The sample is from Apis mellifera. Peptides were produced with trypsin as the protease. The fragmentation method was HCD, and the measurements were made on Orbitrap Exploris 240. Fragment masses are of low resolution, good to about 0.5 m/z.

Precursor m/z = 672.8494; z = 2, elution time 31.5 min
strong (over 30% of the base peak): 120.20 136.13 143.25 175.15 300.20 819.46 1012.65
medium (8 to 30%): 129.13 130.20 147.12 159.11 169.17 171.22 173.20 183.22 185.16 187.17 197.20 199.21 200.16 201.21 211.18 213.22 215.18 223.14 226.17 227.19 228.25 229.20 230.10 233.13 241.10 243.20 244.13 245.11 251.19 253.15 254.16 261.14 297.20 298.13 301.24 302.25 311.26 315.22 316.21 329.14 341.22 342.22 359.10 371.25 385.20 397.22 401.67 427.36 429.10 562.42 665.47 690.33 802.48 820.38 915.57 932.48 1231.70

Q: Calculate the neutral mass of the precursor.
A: The expression (m/z − 1.00728) × 2 evaluates to 1343.684 Da.

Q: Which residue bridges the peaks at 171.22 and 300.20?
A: The spacing of 128.98 matches glutamate (E), whose residue mass is 129.04.

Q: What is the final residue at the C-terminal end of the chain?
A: It is arginine (R).

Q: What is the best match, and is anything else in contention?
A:
* IGEIIEQWSNR	99%

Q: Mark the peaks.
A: y1 = 175.15, y4 = 562.42, y5 = 690.33, y6 = 819.46, y7 = 932.48, y10 = 1231.70, b2 = 171.22, b3 = 300.20, a2 = 143.25, a4 = 385.20, imm. W = 159.11, y6 M+1 = 820.38

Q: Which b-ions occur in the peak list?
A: b2 and b3.